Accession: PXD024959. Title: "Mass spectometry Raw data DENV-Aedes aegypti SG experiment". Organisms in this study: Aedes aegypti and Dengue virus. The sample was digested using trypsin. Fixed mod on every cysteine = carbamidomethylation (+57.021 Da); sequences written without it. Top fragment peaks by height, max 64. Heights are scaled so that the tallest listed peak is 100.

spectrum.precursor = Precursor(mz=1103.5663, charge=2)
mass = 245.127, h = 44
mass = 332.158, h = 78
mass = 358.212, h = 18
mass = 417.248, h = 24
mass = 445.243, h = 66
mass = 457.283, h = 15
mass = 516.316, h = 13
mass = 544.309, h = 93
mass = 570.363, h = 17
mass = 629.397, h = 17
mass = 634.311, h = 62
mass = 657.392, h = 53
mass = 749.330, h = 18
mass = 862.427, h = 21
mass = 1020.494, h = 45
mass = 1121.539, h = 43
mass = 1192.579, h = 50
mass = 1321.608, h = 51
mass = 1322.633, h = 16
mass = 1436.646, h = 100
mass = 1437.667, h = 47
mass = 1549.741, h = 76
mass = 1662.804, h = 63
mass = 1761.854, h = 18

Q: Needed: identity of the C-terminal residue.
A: It is arginine (R).

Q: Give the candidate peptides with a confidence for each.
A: SPFIVLLDEATSALDTQTER (99%)

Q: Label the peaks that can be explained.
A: {"245.127": "int(PF)", "332.158": "b3", "358.212": "int(PFI)", "417.248": "a4", "445.243": "b4", "516.316": "a5", "544.309": "b5", "570.363": "int(PFIVL)", "629.397": "a6", "634.311": "y5", "657.392": "b6", "749.330": "y6", "862.427": "y7", "1020.494": "y9", "1121.539": "y10", "1192.579": "y11", "1321.608": "y12", "1436.646": "y13", "1549.741": "y14", "1662.804": "y15", "1761.854": "y16"}

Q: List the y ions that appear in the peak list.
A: y5, y6, y7, y9, y10, y11, y12, y13, y14, y15 and y16.